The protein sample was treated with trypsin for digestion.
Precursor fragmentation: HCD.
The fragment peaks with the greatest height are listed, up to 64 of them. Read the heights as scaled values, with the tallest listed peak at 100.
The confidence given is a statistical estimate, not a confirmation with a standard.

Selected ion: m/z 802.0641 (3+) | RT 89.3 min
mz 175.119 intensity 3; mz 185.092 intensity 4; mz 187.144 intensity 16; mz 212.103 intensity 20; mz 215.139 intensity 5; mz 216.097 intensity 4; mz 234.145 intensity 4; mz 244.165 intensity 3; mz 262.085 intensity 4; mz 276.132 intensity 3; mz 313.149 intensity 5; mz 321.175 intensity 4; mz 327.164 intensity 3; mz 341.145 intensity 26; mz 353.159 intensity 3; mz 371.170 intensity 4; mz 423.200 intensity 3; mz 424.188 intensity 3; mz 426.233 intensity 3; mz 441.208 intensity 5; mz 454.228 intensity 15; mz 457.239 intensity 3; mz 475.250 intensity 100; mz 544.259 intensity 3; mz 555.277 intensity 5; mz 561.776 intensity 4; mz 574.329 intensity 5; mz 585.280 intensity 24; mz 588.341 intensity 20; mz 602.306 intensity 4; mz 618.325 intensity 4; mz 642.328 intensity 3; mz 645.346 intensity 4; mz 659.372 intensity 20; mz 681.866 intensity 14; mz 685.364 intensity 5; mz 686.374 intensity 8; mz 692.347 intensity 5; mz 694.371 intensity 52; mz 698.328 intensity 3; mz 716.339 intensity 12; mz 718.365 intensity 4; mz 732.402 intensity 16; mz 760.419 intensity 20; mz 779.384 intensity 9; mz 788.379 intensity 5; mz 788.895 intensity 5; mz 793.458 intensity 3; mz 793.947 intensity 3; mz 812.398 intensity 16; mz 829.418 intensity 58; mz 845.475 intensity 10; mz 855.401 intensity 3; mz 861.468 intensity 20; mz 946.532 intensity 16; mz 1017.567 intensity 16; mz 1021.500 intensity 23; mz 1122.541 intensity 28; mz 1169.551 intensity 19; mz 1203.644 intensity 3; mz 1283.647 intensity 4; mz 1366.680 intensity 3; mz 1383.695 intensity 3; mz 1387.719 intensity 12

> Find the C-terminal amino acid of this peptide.
Lysine (K)

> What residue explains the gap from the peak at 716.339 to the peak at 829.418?
Spacing 113.079 -> leucine or isoleucine (L/I), residue mass 113.084.

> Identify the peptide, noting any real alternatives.
NPTQFQLPNELTC[Carbamidomethyl]TTALPGSSK
Conf.: very high

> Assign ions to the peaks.
187.144 (internal LT-CO), 212.103 (b2), 215.139 (internal LT), 234.145 (y2), 262.085 (internal TC[Carbamidomethyl]), 276.132 (internal QF), 313.149 (b3), 321.175 (y3), 327.164 (internal PTQ), 341.145 (internal PNE), 423.200 (b4-H2O), 424.188 (b4-NH3), 441.208 (b4), 454.228 (internal LPNE), 457.239 (y5-H2O), 475.250 (y5), 555.277 (internal PNELT), 561.776 (y11(2+)), 588.341 (y6), 618.325 (y12(2+)), 659.372 (y7), 698.328 (b6-H2O), 716.339 (b6), 760.419 (y8), 779.384 (y15-H2O(2+)), 788.379 (y15(2+)), 812.398 (b7-NH3), 829.418 (b7), 861.468 (y9), 1021.500 (y10), 1122.541 (y11), 1169.551 (b10), 1366.680 (b12-NH3), 1383.695 (b12)

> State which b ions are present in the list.
b2, b3, b4, b6, b7, b10 and b12.

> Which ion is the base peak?
The ion observed at m/z 475.250 is y5. It represents the last 5 residues (PGSSK), charge 1+.

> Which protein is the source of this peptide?
PHD finger protein 12 (PHF12, Q96QT6), residues 221 to 242.

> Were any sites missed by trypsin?
None were missed.